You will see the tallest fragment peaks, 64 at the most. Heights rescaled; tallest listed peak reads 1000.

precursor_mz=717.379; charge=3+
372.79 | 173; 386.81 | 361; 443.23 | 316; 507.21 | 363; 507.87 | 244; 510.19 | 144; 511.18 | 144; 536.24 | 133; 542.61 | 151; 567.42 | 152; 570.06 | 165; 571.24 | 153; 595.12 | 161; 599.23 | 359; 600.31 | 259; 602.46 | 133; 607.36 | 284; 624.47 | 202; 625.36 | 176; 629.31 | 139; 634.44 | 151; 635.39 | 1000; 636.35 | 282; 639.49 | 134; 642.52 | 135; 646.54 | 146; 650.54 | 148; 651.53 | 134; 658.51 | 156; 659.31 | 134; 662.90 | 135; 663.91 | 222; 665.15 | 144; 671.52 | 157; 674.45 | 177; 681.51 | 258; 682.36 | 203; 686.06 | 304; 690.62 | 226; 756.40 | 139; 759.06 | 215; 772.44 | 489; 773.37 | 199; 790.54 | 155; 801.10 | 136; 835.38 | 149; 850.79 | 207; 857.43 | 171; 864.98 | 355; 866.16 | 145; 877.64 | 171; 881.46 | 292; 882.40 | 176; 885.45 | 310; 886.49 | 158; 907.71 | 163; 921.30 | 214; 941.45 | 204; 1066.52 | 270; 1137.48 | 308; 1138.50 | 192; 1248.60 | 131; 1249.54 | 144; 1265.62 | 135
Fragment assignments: 881.46 y(8) | 1066.52 y(10) +GQ | 1137.48 y(11) +A | 1265.62 y(12) +Q | 536.24 b(4) | 772.44 b(6) +VH | 386.81 b(6)++ | 885.45 b(7) +I | 443.23 b(7)++ | 507.21 b(8)++ +Q | 801.10 b(14)++ | 1248.60 y(12)-NH3 | 607.36 a(5) | 635.39 b(5) or b(11)++ | 773.37 b(6) 13C | 882.40 y(8) 13C | 886.49 b(7) 13C | 1138.50 y(11) 13C
Peptide call: MR(+6)EIVHIQAGQC(cam)GNQIGTK(+4) (confidence 99%)
Mods: a heavy SILAC label on R2, carbamidomethylation on C12 and a SILAC label on K19
Elemental formula: C82[13C]6H146[2H]4N30O28S2
Theoretical neutral mass: 2149.1130 Da
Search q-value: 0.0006
Protein: Tubulin beta-6 chain (TUBB6, Q9BUF5)
Organism: Homo sapiens

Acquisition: Derived from Homo sapiens. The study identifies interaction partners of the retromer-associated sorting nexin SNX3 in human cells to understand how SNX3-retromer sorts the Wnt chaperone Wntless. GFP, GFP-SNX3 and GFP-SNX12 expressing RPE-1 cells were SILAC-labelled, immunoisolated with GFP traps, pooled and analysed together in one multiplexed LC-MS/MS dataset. Conditions of this sample: strain: RPE-1; material: cell lysate; extract: GFP nanotrap immunoprecipitation; silac channels: GFP (light), GFP-SNX3 (medium), GFP-SNX12 (heavy). The digesting enzyme was trypsin. Spectra from LTQ Orbitrap Velos, fragmentation method CID. Low-resolution MS/MS; allow 0.5 m/z on fragment masses.